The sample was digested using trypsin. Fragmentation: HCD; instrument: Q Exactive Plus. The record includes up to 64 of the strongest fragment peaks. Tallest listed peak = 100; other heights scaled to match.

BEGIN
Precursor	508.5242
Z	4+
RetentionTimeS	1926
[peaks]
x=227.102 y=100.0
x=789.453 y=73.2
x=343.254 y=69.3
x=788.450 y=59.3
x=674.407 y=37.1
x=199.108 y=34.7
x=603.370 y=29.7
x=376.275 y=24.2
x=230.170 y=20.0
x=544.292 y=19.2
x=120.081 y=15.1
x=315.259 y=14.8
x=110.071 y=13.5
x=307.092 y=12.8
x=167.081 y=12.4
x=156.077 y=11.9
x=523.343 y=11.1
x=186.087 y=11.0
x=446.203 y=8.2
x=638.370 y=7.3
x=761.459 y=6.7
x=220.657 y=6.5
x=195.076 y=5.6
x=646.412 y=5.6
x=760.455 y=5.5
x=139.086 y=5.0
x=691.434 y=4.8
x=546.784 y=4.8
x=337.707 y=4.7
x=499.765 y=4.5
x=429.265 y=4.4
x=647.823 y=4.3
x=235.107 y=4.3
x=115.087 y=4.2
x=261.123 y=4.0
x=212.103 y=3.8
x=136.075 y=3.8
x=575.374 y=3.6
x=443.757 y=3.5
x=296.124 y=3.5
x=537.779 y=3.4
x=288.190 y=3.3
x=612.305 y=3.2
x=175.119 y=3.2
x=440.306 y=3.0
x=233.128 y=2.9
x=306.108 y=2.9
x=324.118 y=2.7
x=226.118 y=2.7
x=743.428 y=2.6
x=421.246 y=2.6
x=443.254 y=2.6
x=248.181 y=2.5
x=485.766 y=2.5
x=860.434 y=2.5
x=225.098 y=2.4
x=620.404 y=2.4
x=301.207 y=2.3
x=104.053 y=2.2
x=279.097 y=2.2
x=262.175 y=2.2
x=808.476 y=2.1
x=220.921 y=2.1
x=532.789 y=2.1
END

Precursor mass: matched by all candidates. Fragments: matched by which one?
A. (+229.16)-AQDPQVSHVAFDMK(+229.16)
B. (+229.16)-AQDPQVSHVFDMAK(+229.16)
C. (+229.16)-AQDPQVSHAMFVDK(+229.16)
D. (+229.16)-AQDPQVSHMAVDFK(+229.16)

Answer: D
Matched b and y ions by option: 5 for A, 5 for B, 6 for C and 11 for D.

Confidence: 99%
Ion assignments:
104.053: M immonium
110.071: H immonium
120.081: F immonium
230.170: cleaved tag
262.175: y(2)++
301.207: b(1)
376.275: y(1)
429.265: b(2)
523.343: y(2)
537.779: b(8)-H2O++
544.292: b(3)
546.784: b(8)++
612.305: b(9)++
638.370: y(3)
647.823: b(10)++
808.476: y(5)